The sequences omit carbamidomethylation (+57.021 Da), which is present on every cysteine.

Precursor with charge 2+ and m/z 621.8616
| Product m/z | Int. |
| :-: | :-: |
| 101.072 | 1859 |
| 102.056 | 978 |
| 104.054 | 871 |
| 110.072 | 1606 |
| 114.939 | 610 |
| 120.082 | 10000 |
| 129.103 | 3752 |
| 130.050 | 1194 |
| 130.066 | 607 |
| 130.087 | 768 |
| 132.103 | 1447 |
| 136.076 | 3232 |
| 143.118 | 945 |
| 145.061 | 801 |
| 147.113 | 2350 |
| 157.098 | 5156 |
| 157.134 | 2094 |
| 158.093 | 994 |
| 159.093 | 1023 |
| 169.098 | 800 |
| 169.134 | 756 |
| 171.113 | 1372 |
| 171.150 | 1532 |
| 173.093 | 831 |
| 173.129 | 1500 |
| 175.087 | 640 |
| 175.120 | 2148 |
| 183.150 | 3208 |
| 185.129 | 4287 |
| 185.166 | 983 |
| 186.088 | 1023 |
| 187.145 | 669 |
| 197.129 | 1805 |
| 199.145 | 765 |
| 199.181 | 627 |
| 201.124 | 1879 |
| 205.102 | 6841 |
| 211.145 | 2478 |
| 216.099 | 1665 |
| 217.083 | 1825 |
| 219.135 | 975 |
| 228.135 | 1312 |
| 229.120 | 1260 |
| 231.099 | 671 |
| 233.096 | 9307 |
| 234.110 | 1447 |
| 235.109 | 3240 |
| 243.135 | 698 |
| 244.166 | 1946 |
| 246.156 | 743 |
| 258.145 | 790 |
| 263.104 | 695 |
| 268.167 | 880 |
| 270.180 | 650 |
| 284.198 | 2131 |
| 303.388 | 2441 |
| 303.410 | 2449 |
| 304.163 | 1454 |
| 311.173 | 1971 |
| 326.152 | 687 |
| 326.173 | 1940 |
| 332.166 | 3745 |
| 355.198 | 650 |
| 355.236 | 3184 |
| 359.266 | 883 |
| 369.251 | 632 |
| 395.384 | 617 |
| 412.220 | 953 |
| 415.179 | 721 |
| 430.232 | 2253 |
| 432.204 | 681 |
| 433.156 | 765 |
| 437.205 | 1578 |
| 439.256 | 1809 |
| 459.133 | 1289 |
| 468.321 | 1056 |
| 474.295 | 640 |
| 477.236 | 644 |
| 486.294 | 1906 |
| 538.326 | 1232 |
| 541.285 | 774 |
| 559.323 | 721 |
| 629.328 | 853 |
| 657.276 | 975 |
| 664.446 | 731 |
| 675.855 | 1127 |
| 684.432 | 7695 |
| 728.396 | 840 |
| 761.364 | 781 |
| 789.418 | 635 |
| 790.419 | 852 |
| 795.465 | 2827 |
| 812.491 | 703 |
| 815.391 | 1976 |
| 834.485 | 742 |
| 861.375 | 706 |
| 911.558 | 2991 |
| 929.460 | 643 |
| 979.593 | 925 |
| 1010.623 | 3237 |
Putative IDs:
- TMVVQPLDLVK	0.99
Chemical formula: C56H99N13O16S
Calculated mass: 1241.7053 Da
Precursor error: +2.7 ppm
Share of listed intensity explained: 32%
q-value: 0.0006
Specificity: one end was not made by the enzyme
Assigned peaks: 101.072 [Imm-Q] | 104.054 [Imm-M] | 129.103 [y1-18] | 130.087 [y1-17] | 147.113 [y1] | 205.102 [a2] | 233.096 [b2] | 326.173 [int PLD] | 332.166 [b3] | 359.266 [y3] | 439.256 [int PLDL] | 474.295 [y4] | 538.326 [int PLDLV] | 541.285 [b5-18] | 684.432 [y6] | 795.465 [y7-17] | 812.491 [y7] | 911.558 [y8] | 1010.623 [y9]

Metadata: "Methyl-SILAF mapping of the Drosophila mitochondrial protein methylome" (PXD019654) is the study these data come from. The biological source of the sample is Drosophila melanogaster. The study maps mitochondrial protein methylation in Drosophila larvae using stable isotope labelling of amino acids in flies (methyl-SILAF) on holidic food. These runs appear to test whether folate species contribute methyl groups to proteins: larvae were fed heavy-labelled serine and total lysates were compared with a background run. Digestion protease: trypsin. Fragmentation was carried out by HCD.